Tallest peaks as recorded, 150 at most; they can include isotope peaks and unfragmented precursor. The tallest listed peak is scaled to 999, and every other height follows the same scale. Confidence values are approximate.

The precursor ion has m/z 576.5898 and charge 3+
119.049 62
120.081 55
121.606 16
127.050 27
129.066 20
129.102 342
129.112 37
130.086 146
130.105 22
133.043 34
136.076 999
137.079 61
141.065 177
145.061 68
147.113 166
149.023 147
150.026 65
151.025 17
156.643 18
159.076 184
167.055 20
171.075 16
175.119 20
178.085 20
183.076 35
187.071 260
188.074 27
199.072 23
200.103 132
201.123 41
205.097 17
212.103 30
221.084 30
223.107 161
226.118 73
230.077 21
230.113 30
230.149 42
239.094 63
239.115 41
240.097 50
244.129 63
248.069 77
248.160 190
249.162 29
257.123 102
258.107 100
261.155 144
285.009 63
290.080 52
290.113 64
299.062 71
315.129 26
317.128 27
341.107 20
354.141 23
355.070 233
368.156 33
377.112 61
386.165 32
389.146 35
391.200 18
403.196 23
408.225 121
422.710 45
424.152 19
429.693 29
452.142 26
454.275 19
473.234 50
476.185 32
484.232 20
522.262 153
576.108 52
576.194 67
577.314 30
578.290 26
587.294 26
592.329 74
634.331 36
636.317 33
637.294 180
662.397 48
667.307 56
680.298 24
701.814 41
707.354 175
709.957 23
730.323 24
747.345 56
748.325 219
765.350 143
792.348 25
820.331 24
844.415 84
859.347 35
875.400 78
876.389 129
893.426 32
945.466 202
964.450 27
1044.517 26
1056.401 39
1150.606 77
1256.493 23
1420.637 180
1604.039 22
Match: QQELHEPDMTEDQK (0.90)
Modified residues: none | Cleavages seen: 4 of 13 | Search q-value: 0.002 | Taxon: Rattus norvegicus | Neutral mass: 1726.748 Da | Order taken from the database: L4-E6, P7-Q13
Peak identities:
y1 +K	147.11
b2 +QQ	257.12
b3 +E	386.17
b6 +LHE	765.35
y1-H2O	129.10
y1-NH3	130.09
b2-H2O	239.12
b3-H2O	368.16
b6-H2O	747.35
b6-NH3	748.33
y1-H2O 13C	130.11

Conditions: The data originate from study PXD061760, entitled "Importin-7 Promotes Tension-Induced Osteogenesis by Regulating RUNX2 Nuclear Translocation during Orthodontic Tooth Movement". Sample from Rattus norvegicus. BMSCs after 24 h cyclic tensile strain lysed in IP buffer; immunoprecipitation with anti-IPO7 or IgG on Protein A/G magnetic beads; LC-MS/MS on Q Exactive with HCD fragmentation. Sample conditions: material: bone marrow mesenchymal stem cells (lysate); pull-down: anti-IPO7 antibody; extract: immunoprecipitate. Proteolytic enzyme: trypsin. The instrument in this experiment was Q Exactive. Fragment m/z values are singly charged equivalents where a charge could be assigned, and as recorded otherwise.